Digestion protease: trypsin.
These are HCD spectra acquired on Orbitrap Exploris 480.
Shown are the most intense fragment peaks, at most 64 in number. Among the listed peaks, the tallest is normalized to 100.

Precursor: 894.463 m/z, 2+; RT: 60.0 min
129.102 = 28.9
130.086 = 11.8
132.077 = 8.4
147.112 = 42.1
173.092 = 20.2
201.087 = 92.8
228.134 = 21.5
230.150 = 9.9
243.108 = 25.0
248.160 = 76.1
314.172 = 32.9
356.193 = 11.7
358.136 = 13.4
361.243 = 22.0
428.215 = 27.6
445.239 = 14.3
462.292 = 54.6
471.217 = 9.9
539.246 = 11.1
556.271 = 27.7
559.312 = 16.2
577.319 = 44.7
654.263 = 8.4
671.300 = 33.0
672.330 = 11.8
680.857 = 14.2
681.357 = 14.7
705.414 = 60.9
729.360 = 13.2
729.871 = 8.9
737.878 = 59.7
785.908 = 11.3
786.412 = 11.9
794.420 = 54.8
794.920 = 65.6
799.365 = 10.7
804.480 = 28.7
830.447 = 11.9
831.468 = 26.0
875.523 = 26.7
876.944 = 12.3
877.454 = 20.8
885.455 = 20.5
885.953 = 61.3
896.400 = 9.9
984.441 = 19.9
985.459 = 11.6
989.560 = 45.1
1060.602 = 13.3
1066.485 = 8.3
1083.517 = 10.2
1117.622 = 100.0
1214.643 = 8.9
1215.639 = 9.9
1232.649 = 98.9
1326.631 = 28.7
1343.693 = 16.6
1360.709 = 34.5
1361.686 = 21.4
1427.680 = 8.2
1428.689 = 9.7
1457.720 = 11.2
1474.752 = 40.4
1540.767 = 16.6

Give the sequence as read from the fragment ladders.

A precursor at m/z 894.463 with charge 2+ means a neutral mass of 1786.911 Da.

y ions read from the C-terminal end; the starting point is water plus a proton (19.018):
y1 147.112: +128.094 = K
y2 248.160: +101.048 = T
y3 361.243: +113.083 = L/I
y4 462.292: +101.049 = T
y5 577.319: +115.027 = D
y6 705.414: +128.095 = K
y7 804.480: +99.066 = V
y8 875.523: +71.043 = A
y9 989.560: +114.037 = N
y10 1060.602: +71.042 = A
y11 1117.622: +57.020 = G
y12 1232.649: +115.027 = D
y13 1360.709: +128.060 = Q
y14 1474.752: +114.043 = N
Delta mass, final y ion to intact peptide (MH+): 313.17 = unidentified residues

b ions: N-terminus first, starting mass one proton (1.007):
b2 201.087: +200.080 = tentatively A + E, order unknown
b3 314.172: +113.085 = L/I
b4 428.215: +114.043 = N
b5 556.271: +128.056 = Q
b6 671.300: +115.029 = D
b 799.365: +128.065 = tentatively Q, or A + G, order unknown
b 984.441: +185.076 = tentatively A + N, or G + Q, order unknown
b 1083.517: +99.076 = V
b 1326.631: +243.114 = tentatively D + K, or G + W, or R + S, order unknown
b 1427.680: +101.049 = T
b 1540.767: +113.087 = L/I
Subtracting water and the last b ion from MH+: 229.14 = tentatively K + T, order unknown

What the steps support is (200.080 Da)LNQDGANAVKDTLTK; they leave the rest open. Read L as L or I.

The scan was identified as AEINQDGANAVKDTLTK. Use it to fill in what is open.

AE accounts for the 200.080 gap (calc. 200.080).
Peptide mass: 1786.906 Da (calculated).

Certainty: near certain
Peak identities: 147.11 y1+, 248.16 y2+, 361.24 y3+, 462.29 y4+, 577.32 y5+, 705.41 y6+, 804.48 y7+, 875.52 y8+, 989.56 y9+, 1060.60 y10+, 1117.62 y11+, 559.31 y11++, 1232.65 y12+, 1360.71 y13+, 680.86 y13++, 1474.75 y14+, 737.88 y14++, 794.42 y15++, 201.09 b2+, 314.17 b3+, 428.22 b4+, 556.27 b5+, 671.30 b6+, 799.37 b8+, 984.44 b10+, 1083.52 b11+, 1326.63 b13+, 1427.68 b14+, 1540.77 b15+, 129.10 y1-H2O+, 130.09 y1-NH3+, 230.15 y2-H2O+, 1214.64 y12-H2O+, 1343.69 y13-NH3+, 1457.72 y14-NH3+, 729.36 y14-NH3++, 785.91 y15-NH3++, 539.25 b5-NH3+, 1066.49 b11-NH3+, 173.09 a2+, 885.46 prec-H2O++, 885.95 prec-NH3++, 228.13 internal IN, 243.11 internal NQ, 356.19 internal INQ, 358.14 internal NQD, 471.22 internal INQD, 681.36 y13++ isotope, 786.41 y15-NH3++ isotope, 794.92 y15++ isotope, 1215.64 y12-H2O+ isotope, 1428.69 b14+ isotope